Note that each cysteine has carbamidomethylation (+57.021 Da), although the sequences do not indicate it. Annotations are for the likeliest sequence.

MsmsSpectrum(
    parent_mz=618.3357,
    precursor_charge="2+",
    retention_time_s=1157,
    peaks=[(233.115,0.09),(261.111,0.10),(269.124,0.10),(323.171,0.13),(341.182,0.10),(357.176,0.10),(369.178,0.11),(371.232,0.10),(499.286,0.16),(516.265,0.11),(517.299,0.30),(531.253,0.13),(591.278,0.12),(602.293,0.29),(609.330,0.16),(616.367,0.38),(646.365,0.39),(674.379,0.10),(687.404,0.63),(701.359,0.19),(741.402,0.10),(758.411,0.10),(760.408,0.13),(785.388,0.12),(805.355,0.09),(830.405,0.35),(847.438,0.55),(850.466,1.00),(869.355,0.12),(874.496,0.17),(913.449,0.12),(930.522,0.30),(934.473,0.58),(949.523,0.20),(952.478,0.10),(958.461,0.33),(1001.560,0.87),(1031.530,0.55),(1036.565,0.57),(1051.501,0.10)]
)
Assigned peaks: 517.299 [y(4)] | 616.367 [y(5) +V] | 687.404 [y(6) +A] | 850.466 [y(7) +Y] | 1036.565 [y(9) +SV] | 371.232 [y(3)-NH3] | 499.286 [y(4)-H2O] | 269.124 [b(3)-H2O] | 369.178 [b(4)-NH3] | 531.253 [b(5)-H2O] | 602.293 [b(6)-H2O] | 701.359 [b(7)-H2O] | 830.405 [b(8)-H2O] | 958.461 [b(9)-H2O] | 609.330 [parent-H2O^2] | 357.176 [int VEQ]
First choice: QASVYAVEQIK - confident, 99%
Mods: none; Formula: C55H90N14O18; Calculated monoisotopic mass: 1234.6558 Da; Backbone bonds with an ion: 5 of 10; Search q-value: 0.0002; Source protein: T-complex protein 1 subunit eta (PPAR00522_LOCUS4952, A0A7S0UPR3); Protein positions: 132-142; Observed mass: 1234.657 Da

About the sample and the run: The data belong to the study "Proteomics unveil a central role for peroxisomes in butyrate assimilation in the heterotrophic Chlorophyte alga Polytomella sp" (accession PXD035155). Species: Polytomella sp. SAG 198.80. Sample details: strain: SAG 198.80; material: cells; medium: HBP medium with butyrate (1 gC/L); time: exponential growth phase. Protease: trypsin. The experiment used Q Exactive HF as its mass spectrometer.